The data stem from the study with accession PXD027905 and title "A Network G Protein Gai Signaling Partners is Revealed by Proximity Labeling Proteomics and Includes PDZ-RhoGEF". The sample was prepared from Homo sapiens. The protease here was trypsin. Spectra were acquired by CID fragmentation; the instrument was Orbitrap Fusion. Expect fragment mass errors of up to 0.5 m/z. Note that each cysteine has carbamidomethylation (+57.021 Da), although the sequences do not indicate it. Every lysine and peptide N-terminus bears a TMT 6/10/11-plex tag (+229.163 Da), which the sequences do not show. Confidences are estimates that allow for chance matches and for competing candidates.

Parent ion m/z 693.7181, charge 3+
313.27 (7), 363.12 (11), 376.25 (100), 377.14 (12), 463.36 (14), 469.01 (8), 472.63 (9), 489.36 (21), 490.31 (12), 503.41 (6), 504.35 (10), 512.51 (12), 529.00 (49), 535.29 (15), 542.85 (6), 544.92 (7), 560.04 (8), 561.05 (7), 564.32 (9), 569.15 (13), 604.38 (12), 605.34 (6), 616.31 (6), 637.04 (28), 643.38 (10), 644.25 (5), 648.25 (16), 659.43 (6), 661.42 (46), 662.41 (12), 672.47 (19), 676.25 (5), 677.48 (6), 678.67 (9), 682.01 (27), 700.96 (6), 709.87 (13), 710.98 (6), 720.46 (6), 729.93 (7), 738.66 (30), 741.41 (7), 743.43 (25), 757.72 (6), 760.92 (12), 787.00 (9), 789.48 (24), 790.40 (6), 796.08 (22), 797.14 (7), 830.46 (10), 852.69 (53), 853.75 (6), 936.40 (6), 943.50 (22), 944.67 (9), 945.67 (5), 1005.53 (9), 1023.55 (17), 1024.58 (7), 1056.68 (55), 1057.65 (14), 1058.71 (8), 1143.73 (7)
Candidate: VEADVSLLSM[Oxidation]QGDLK
Estimated confidence: 0.99
Next best: -
Formula: C84[13C]8H157N19[15N]2O30S | Calculated monoisotopic mass: 2078.1335 Da | Precursor mass error: -0.5 ppm | Bond coverage: 10 of 14 | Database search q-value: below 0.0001 | Source protein: Protein AHNAK2 (AHNAK2, Q8IVF2) | Measured neutral mass: 2078.132 Da | Stretches of unproven order: V1-V5
Explained peaks: 376.25 (y1); 1056.68 (b8); 852.69 (b14^2+); 529.00 (b8^2+); 661.42 (y4); 738.66 (b12^2+); 637.04 (b10-18^2+); 743.43 (b5); 789.48 (y5); 796.08 (b13^2+); 943.50 (b7); 489.36 (y2); 1023.55 (y7); 1057.65 (b8 isotope); 463.36 (b7-18^2+); 569.15 (y8^2+); 604.38 (y3); 512.51 (y7^2+); 662.41 (y4 isotope); 377.14 (y1 isotope); 830.46 (b6); 643.38 (y4-18); 1005.53 (y7-18); 787.00 (b13-18^2+); 944.67 (b7 isotope); 469.01 (y6^2+); 1143.73 (b9); 1024.58 (y7 isotope); 605.34 (y3 isotope); 503.41 (y7-18^2+); 790.40 (y5 isotope); 700.96 (b11-18^2+); 936.40 (y6)